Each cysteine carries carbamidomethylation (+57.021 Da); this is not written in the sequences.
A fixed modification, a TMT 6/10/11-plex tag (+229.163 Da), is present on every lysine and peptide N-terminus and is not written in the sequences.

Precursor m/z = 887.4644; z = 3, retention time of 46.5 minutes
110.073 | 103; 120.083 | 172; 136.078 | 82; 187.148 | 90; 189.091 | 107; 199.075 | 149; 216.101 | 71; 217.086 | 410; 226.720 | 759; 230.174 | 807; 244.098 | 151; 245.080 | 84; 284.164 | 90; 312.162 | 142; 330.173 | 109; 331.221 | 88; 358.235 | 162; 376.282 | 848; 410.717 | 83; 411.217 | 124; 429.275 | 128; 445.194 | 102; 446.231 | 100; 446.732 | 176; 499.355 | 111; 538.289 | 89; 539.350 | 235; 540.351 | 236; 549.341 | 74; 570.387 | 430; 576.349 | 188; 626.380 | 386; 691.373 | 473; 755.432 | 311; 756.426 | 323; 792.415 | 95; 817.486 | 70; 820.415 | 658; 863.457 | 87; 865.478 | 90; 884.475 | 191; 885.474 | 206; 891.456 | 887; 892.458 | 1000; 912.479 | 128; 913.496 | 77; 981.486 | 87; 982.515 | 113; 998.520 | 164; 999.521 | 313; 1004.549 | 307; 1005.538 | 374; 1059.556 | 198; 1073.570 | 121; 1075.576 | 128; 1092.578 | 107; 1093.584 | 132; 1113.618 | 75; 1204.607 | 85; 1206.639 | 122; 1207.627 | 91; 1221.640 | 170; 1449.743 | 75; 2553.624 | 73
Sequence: QAFDEAISELDTLNEESYK [confident]
Molecular formula: C111[13C]8H184N24[15N]2O42 | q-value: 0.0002 | Precursor neutral mass: 2659.371 Da
Annotation:
| m/z | ion |
|---|---|
| 892.46 | b6 M+1 |
| 891.46 | b6 |
| 376.28 | y1 |
| 230.17 | tag ion |
| 820.42 | b5 |
| 691.37 | b4 |
| 217.09 | int(SE) |
| 626.38 | y3 |
| 1005.54 | b7 M+1 |
| 755.43 | y4 |
| 1004.55 | b7 |
| 539.35 | y2 |
| 885.47 | y13++ |
| 884.48 | y5 |
| 576.35 | b3 |
| 120.08 | imm. F |
| 998.52 | y6 |
| 358.24 | b1 |
| 244.10 | int(NE) |
| 199.08 | int(SE-H2O) |
| 312.16 | int(ISE-H2O) |
| 1093.58 | y7-H2O |
| 429.28 | b2 |
| 912.48 | y14-NH3++ |
| 1073.57 | b8-H2O |
| 330.17 | int(ISE) |
| 189.09 | int(SE-CO) |
| 792.42 | a5 |
| 863.46 | a6 |
| 981.49 | y6-NH3 |
| 245.08 | int(DE) |
| 136.08 | imm. Y |
| 216.10 | int(NE-CO) |

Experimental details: Derived from Arabidopsis thaliana. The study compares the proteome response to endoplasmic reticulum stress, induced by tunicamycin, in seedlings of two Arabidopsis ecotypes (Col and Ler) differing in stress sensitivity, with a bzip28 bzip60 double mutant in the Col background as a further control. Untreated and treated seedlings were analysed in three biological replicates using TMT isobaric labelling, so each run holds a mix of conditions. Proteolysis: trypsin. Spectra were recorded on Q Exactive using HCD fragmentation.